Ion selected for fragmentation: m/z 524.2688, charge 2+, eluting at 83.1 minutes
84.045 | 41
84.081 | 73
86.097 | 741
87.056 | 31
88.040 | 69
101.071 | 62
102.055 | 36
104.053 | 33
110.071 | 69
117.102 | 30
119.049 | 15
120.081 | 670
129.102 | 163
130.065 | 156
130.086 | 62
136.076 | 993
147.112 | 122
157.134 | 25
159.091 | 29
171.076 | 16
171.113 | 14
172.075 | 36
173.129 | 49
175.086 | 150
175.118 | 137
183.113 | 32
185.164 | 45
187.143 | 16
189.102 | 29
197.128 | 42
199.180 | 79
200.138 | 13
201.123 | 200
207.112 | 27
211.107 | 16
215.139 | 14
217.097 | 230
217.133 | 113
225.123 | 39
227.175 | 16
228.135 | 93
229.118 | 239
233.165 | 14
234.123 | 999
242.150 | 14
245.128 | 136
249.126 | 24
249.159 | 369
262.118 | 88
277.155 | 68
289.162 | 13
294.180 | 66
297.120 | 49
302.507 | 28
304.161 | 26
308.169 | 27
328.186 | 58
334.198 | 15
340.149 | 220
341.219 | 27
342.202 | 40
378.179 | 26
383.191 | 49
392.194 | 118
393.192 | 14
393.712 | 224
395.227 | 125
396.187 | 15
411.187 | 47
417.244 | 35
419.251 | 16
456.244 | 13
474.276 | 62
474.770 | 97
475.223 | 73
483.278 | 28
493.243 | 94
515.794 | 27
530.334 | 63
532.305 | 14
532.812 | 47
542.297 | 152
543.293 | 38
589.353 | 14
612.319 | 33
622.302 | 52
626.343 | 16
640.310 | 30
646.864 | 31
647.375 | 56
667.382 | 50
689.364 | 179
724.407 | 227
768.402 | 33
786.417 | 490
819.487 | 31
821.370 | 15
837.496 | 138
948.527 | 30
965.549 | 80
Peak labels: Imm-K-NH3 at 84.081 | a1+ at 87.056 | Imm-F at 120.081 | y1-H2O+ at 129.102 | y1-NH3+ at 130.086 | y1+ at 147.112 | a2+ at 234.123 | b2+ at 262.118 | y2-NH3+ at 277.155 | y2+ at 294.180 | int(FPF) at 392.194 | y6++ at 393.712 | y3+ at 395.227 | int(PFFT) at 493.243 | y4+ at 542.297 | int(PFFTF) at 640.310 | y5+ at 689.364 | y6-H2O+ at 768.402 | y6+ at 786.417
Interpretation: NFPFFTFK
ID confidence: 99%
Chemical formula: C55H70N10O11 | Precursor mass error: +0.5 ppm | Share of listed intensity explained: 37% | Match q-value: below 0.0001 | From protein: Pyruvate dehydrogenase phosphatase regulatory subunit, mitochondrial (A0A7M7TBT4) | Neutral mass: 1046.523 Da
Probable second peptide in the scan: YLDLVQLGHLLER (3+), giving y1+ at 175.118 | y2+ at 304.161 | y3+ at 417.244 | y5+ at 667.382 | y6+ at 724.407 | y7+ at 837.496 | y8+ at 965.549

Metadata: Source species: Nasonia vitripennis. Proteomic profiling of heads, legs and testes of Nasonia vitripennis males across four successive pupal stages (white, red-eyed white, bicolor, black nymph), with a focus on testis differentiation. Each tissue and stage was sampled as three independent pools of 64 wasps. Protein cleavage by trypsin. Instrument used: Q Exactive HF.